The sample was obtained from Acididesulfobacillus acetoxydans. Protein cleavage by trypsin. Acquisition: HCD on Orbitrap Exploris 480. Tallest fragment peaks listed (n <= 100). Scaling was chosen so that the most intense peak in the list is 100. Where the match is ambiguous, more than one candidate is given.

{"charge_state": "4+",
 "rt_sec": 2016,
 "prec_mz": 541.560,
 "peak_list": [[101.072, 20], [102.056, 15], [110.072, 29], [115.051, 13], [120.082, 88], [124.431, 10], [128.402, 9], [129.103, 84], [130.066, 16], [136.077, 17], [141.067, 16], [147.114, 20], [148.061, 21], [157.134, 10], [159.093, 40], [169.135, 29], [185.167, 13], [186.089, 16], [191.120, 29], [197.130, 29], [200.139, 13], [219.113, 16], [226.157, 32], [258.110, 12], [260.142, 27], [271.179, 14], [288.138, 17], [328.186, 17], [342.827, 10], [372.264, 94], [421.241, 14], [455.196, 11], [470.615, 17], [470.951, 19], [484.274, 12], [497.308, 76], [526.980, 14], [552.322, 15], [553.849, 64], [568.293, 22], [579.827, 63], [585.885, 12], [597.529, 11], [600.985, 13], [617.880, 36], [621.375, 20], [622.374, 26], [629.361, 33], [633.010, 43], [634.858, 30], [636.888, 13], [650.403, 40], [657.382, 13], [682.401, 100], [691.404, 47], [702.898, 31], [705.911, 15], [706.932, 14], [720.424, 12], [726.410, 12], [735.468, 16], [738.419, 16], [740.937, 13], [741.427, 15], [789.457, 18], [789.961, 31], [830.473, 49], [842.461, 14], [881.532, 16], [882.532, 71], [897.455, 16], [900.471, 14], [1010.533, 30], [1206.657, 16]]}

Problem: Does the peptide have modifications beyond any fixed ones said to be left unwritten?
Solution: No, none to report.

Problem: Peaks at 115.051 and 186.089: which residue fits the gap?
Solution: Difference 71.038, in line with alanine (A) (residue mass 71.037).

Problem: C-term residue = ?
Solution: Lysine, written K.

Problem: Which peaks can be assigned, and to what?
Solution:
* 147.114 = y1 +K
* 372.264 = y3 +PK
* 484.274 = y8^2+
* 634.858 = y11^2+ +TSL
* 691.404 = y12^2+ +I
* 740.937 = y13^2+ +V
* 789.457 = y14^2+ +P
* 115.051 = b2 +GG
* 186.089 = b3 +A
* 129.103 = y1-H2O
* 682.401 = y12-H2O^2+
* 568.293 = b6-H2O
* 110.072 = imm(H)
* 120.082 = imm(F)
* 159.093 = imm(W)
* 789.961 = y14^2+ isotope

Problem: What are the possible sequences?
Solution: GGAITWPVITSLHPVFDPKK
ID confidence: 0.99

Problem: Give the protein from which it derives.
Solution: CRISPR-associated protein Cmr1 (DEACI_0434, A0A8S0Y046), residues 262 to 281.